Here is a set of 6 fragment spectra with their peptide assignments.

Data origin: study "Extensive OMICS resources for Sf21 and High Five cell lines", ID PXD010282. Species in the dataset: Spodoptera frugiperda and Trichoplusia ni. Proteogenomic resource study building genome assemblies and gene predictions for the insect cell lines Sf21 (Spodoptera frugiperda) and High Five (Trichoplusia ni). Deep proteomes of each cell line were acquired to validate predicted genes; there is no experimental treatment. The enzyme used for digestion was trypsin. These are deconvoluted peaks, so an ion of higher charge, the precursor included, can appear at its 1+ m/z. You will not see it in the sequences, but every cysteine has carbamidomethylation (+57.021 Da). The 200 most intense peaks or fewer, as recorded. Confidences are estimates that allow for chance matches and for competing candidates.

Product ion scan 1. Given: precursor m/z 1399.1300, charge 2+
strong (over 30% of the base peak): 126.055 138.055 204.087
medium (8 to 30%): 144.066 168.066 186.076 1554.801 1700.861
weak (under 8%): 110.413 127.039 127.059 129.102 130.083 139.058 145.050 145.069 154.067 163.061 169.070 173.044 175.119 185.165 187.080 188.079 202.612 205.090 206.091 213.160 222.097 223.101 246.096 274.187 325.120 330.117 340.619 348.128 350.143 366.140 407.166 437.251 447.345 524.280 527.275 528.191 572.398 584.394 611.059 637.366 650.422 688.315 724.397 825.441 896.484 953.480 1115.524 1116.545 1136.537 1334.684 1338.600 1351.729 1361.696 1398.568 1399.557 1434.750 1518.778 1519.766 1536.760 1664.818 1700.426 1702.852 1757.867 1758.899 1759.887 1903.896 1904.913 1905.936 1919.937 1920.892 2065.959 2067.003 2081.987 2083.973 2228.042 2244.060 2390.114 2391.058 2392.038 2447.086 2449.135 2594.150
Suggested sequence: LVEN[+1444.5339]ATSLSYVR at M+1
How sure: 90%
Order not fixed by the main ion series: L1-A5, T6-L8, S9-V11
Ion assignments:
HexNAc fragment oxonium	138.055
HexNAc fragment oxonium 13C	139.058
HexNAc fragment oxonium	144.066
HexNAc fragment oxonium 13C	145.069
HexNAc-2H2O oxonium	168.066
HexNAc-2H2O oxonium 13C	169.070
y(1)	175.119
HexNAc-H2O oxonium	186.076
HexNAc-H2O oxonium 13C	187.080
HexNAc oxonium	204.087
HexNAc oxonium 13C	205.090
HexNAc oxonium 13C2	206.091
HexHexNAc oxonium	366.140
y(4)	524.280
y(7)	825.441
Y0	1351.729
Y1	1554.801
Y1+Fuc	1700.861
Y2	1757.867
Y3	1919.937
Y4	2081.987
Y5	2244.060

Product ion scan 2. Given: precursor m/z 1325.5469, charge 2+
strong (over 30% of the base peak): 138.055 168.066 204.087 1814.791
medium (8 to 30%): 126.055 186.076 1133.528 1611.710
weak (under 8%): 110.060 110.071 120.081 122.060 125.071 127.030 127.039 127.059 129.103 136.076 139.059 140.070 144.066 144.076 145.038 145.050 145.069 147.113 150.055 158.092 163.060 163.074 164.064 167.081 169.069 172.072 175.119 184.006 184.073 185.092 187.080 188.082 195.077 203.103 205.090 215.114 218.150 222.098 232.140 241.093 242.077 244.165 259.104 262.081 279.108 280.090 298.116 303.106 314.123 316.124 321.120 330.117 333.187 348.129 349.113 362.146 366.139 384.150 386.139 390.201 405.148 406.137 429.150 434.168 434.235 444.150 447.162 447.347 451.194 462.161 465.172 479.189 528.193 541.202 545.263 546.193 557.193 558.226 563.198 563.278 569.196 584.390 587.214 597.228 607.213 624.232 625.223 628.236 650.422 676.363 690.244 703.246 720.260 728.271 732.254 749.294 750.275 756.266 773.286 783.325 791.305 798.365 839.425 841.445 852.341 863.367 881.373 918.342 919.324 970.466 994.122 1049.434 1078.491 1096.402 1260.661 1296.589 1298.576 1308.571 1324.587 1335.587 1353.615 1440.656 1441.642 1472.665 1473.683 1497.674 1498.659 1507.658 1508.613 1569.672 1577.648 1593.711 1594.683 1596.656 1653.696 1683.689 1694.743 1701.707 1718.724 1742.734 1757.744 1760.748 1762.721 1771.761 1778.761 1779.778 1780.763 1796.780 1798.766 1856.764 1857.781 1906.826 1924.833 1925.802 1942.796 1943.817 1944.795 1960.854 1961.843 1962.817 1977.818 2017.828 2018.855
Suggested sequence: N[+1038.3751]GSGYYMYIETTGR
How sure: 90%
Order not fixed by the main ion series: G2-S3
Ion assignments:
imm(Y)	136.076
HexNAc fragment oxonium	138.055
HexNAc fragment oxonium 13C	139.059
HexNAc fragment oxonium	144.066
HexNAc-2H2O oxonium	168.066
HexNAc-2H2O oxonium 13C	169.069
y(1)	175.119
TT-H2O internal	185.092
HexNAc-H2O oxonium	186.076
HexNAc-H2O oxonium 13C	187.080
HexNAc-H2O oxonium 13C2	188.082
TT internal	203.103
HexNAc oxonium	204.087
HexNAc oxonium 13C	205.090
y(2)	232.140
y(3)	333.187
HexHexNAc oxonium	366.139
y(4)	434.235
Hex2HexNAc oxonium	528.193
y(5)	563.278
y(6)	676.363
y(7)	839.425
y(8)	970.466
y(9)	1133.528
y(10)	1296.589
y(11)	1353.615
y(13)	1497.674
Y0	1611.710
Y1	1814.791
Y1+Fuc	1960.854
Y1+Fuc 13C	1961.843

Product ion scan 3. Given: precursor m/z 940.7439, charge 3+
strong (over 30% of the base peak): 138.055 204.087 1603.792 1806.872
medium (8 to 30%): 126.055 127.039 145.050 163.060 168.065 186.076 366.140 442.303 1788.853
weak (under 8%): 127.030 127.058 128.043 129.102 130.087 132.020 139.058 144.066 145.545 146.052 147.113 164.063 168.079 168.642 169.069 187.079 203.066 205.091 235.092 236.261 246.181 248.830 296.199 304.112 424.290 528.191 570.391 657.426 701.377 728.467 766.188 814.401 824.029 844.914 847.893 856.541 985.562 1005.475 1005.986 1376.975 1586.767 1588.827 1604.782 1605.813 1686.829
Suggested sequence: SDTN[+1216.4229]NSEQASKPVVK
How sure: 90%
Order not fixed by the main ion series: S1-S6, E7-Q8, S10-K11, P12-V13
Ion assignments:
y(1)-H2O	129.102
HexNAc fragment oxonium	138.055
HexNAc fragment oxonium 13C	139.058
HexNAc fragment oxonium	144.066
y(1)	147.113
HexNAc-2H2O oxonium	168.065
HexNAc-2H2O oxonium 13C	169.069
HexNAc-H2O oxonium	186.076
HexNAc-H2O oxonium 13C	187.079
HexNAc oxonium	204.087
HexNAc oxonium 13C	205.091
y(2)	246.181
PVV internal	296.199
HexHexNAc oxonium	366.140
y(4)-H2O	424.290
y(4)	442.303
y(6)	657.426
y(7)	728.467
y(9)	985.562
Y2++	1005.475
Y2++ 13C	1005.986
Y0	1603.792
Y1	1806.872

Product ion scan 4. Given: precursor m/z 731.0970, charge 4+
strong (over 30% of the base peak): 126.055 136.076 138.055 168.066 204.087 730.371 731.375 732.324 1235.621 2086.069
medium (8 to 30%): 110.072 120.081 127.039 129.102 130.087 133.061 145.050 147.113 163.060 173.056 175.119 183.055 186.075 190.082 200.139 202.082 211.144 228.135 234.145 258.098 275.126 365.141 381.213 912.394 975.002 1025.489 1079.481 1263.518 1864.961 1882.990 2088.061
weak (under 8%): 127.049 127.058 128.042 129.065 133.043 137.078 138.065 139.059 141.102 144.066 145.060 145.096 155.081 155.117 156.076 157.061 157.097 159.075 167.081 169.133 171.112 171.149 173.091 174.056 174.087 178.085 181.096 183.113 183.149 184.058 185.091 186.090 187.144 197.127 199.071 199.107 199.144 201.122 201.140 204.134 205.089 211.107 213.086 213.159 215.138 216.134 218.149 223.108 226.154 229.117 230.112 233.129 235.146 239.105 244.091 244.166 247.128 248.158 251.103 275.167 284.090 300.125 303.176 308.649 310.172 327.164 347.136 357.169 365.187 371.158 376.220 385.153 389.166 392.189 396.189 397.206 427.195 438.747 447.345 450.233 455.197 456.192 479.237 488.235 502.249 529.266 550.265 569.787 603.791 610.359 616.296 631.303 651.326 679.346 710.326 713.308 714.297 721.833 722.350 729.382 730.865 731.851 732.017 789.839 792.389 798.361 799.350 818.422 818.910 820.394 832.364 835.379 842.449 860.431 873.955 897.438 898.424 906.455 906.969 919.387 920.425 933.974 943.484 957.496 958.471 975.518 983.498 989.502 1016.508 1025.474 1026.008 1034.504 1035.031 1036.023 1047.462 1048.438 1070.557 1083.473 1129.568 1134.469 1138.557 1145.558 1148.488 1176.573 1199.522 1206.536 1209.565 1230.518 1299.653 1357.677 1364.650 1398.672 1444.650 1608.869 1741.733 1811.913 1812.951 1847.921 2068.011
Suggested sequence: HHNINILDLSHNNITK, glycosylated (about 1038 Da of glycan, composition uncertain)
How sure: 90%
Ion assignments:
imm(H)	110.072
y(1)-H2O	129.102
y(1)-NH3	130.087
HexNAc fragment oxonium	138.055
HexNAc fragment oxonium 13C	139.059
HexNAc fragment oxonium	144.066
y(1)	147.113
HexNAc-2H2O oxonium	168.066
HexNAc-H2O oxonium	186.075
HexNAc oxonium	204.087
HexNAc oxonium 13C	205.089
a(2)	247.128
b(2)	275.126
b(6)++	365.187
b(3)-H2O	371.158
HNIN internal	479.237
b(4)	502.249
b(5)	616.296
b(6)	729.382
b(8)	957.496
Y0	1882.990
Y1	2086.069

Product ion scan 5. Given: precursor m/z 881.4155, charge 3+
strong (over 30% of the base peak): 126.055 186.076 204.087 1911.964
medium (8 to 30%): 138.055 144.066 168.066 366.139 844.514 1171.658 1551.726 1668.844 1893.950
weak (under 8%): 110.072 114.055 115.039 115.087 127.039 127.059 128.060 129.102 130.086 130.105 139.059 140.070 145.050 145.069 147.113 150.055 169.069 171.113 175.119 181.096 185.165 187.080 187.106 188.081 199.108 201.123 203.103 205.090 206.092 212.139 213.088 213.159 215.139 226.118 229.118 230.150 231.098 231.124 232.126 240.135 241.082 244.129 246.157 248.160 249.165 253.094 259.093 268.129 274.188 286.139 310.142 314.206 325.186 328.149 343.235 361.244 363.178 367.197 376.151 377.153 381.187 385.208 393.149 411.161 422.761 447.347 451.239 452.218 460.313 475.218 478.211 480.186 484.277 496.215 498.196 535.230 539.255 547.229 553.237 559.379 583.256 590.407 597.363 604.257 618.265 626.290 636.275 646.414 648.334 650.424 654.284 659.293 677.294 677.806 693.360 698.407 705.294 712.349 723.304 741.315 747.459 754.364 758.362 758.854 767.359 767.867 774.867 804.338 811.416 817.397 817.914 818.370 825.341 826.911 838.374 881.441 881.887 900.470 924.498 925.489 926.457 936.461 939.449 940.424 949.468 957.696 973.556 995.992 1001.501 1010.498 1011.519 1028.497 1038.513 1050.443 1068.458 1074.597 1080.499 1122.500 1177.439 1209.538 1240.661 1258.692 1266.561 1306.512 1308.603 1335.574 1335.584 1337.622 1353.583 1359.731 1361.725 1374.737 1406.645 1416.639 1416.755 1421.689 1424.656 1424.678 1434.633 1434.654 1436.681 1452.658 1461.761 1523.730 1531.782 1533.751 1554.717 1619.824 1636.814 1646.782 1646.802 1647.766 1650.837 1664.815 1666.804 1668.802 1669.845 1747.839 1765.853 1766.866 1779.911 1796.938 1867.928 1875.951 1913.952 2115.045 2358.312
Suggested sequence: DKHDGTSPTEPTSVVITK with O-linked sugar of composition HexNAc2Hex2 (+730.264 Da) (unlocalised)
How sure: 90%
Ion assignments:
imm(H)	110.072
y(1)-H2O	129.102
y(1)-NH3	130.086
y(1)-H2O 13C	130.105
HexNAc fragment oxonium	138.055
HexNAc fragment oxonium 13C	139.059
HexNAc fragment oxonium	144.066
HexNAc fragment oxonium 13C	145.069
y(1)	147.113
HexNAc-2H2O oxonium	168.066
HexNAc-2H2O oxonium 13C	169.069
PT-CO internal	171.113
PT-H2O internal	181.096
VI-CO internal	185.165
HexNAc-H2O oxonium	186.076
HexNAc-H2O oxonium 13C	187.080
SV internal	187.106
HexNAc-H2O oxonium 13C2	188.081
PT internal	199.108
TE-CO internal	203.103
HexNAc oxonium	204.087
HexNAc oxonium 13C	205.090
HexNAc oxonium 13C2	206.092
TE-H2O internal	213.088
VI internal	213.159
IT internal	215.139
b(2)-H2O	226.118
y(2)-H2O	230.150
TE internal	231.098
y(2)	248.160
y(2) 13C	249.165
HD internal	253.094
TSP-H2O internal	268.129
TSP internal	286.139
PTE-H2O internal	310.142
VIT internal	314.206
PTE internal	328.149
y(3)-H2O	343.235
y(3)	361.244
b(3)-H2O	363.178
HexHexNAc oxonium	366.139
b(3)	381.187
PTSV internal	385.208
HDGT internal	411.161
y(4)	460.313
PTSVV internal	484.277
b(4)	496.215
b(5)	553.237
PTSVVI internal	597.363
a(6)	626.290
b(6)-H2O	636.275
y(6)	646.414
b(6)	654.284
b(7)-H2O	723.304
b(7)	741.315
b(15)-H2O++	767.359
b(15)-H2O++ 13C	767.867
y(8)	844.514
y(9)	973.556
b(10)-H2O	1050.443
b(10)	1068.458
y(11)	1171.658
y(12)	1258.692
b(13)-H2O	1335.584
y(14)	1416.755
a(14)	1424.656
b(14)-H2O	1434.654
b(14)	1452.658
a(15)	1523.730
y(15)	1531.782
b(15)	1551.726
a(16)	1636.814
y(16)-H2O	1650.837
b(16)	1664.815
y(16)	1668.844
y(16) 13C	1669.845
b(17)	1765.853
b(17) 13C	1766.866
y(17)	1796.938
Y0	1911.964
Y1	2115.045

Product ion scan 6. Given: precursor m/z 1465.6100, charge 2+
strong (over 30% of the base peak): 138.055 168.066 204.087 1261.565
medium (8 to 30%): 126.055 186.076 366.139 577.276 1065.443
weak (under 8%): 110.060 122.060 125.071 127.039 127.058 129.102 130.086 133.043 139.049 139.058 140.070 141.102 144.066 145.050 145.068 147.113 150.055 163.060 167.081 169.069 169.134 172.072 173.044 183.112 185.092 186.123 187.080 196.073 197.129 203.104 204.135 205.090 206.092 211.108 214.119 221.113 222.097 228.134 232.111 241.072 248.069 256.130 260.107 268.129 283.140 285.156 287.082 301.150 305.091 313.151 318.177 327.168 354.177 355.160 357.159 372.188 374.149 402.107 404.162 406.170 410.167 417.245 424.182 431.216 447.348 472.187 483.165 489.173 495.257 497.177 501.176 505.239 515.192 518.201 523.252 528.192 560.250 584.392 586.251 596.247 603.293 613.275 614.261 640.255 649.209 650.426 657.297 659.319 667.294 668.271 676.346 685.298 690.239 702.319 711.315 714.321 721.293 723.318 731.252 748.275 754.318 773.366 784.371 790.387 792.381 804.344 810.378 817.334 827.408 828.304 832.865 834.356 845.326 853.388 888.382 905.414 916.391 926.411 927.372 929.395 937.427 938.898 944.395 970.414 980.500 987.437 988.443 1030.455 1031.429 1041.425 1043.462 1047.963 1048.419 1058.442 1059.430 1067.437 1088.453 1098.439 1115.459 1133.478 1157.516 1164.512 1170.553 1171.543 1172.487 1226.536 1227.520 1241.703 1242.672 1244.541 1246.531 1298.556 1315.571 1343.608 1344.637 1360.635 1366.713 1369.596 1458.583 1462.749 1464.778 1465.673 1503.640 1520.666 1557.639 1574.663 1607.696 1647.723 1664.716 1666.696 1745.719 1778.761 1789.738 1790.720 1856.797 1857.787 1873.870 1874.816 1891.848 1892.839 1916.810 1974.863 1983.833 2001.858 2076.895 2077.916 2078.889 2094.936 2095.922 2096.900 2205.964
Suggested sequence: LNGSCVPVCDNVCVNGK, glycosylated (about 1038 Da of glycan, composition uncertain)
How sure: 90%
Ion assignments:
y(1)-H2O	129.102
imm(C(cam))	133.043
HexNAc fragment oxonium	138.055
HexNAc fragment oxonium 13C	139.058
HexNAc fragment oxonium	144.066
HexNAc fragment oxonium 13C	145.068
HexNAc-2H2O oxonium	168.066
HexNAc-2H2O oxonium 13C	169.069
VP-CO internal	169.134
NG internal	172.072
HexNAc-H2O oxonium	186.076
y(2)-H2O	186.123
HexNAc-H2O oxonium 13C	187.080
VP internal	197.129
HexNAc oxonium	204.087
y(2)	204.135
HexNAc oxonium 13C	205.090
HexNAc oxonium 13C2	206.092
NV internal	214.119
CV-CO internal	232.111
SC internal	248.069
CV internal	260.107
b(3)	285.156
GSC-H2O internal	287.082
y(3)-NH3	301.150
GSC internal	305.091
y(3)	318.177
b(4)-NH3	355.160
CVP internal	357.159
HexHexNAc oxonium	366.139
b(4)	372.188
NVC internal	374.149
GSCV internal	404.162
y(4)	417.245
PVCD internal	472.187
VCDN internal	489.173
b(5)-NH3	515.192
Hex2HexNAc oxonium	528.192
y(5)-NH3	560.250
y(5)	577.276
b(6)-H2O	613.275
b(6)-NH3	614.261
y(6)	676.346
PVCDNV internal	685.298
y(7)	790.387
y(8)	905.414
y(9)-NH3	1048.419
y(9)	1065.443
y(10)	1164.512
y(11)-NH3	1244.541
y(11)	1261.565
y(12)	1360.635
y(13)	1520.666
y(14)	1607.696
y(15)	1664.716
Y0	1891.848
Y0 13C	1892.839
Y1	2094.936
Y1 13C	2095.922